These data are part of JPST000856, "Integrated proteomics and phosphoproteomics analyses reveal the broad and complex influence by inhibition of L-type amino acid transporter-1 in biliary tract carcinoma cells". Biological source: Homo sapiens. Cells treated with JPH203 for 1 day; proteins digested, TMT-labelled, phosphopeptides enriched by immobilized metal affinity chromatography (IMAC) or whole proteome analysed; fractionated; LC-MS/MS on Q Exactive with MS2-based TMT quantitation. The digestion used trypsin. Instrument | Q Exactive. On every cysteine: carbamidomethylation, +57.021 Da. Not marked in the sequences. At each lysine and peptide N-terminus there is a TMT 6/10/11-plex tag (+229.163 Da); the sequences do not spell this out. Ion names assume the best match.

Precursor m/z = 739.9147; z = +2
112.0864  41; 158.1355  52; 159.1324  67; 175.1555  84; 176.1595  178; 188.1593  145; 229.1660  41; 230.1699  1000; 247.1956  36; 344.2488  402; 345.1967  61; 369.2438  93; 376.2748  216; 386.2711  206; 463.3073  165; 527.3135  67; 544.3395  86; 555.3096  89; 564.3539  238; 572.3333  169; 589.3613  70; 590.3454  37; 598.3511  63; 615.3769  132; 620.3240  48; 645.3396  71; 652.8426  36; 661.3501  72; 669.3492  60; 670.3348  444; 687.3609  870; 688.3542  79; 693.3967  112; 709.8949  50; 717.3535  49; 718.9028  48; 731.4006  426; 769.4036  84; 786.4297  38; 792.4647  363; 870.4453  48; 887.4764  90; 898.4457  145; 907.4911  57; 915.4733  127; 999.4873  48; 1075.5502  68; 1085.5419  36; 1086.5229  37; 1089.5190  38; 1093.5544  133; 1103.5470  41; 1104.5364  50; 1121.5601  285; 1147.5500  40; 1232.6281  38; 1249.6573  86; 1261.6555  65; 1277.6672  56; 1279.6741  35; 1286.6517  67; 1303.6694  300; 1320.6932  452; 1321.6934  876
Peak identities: 112.0864 is immonium R-NH3, 230.1699 is tag ion, 376.2748 is y1, 386.2711 is b1, 463.3073 is y2, 544.3395 is a3, 555.3096 is b3-NH3, 564.3539 is y3, 572.3333 is b3, 669.3492 is b4-H2O, 670.3348 is b4-NH3, 687.3609 is b4, 693.3967 is y4, 731.4006 is prec-NH3++, 769.4036 is b5-NH3, 786.4297 is b5, 792.4647 is y5, 887.4764 is a6, 898.4457 is b6-NH3, 907.4911 is y6, 915.4733 is b6, 999.4873 is b7-NH3, 1075.5502 is y8-H2O, 1085.5419 is b8-H2O, 1086.5229 is b8-NH3, 1093.5544 is y8, 1103.5470 is b8
Proposed peptides:
- RGEDVETSK: 99%
PTMs: only the fixed ones
Protein match: Endothelial differentiation-related factor 1 (EDF1, O60869)
Protein positions: 34-42
Species: Homo sapiens
Measured neutral mass: 1477.815 Da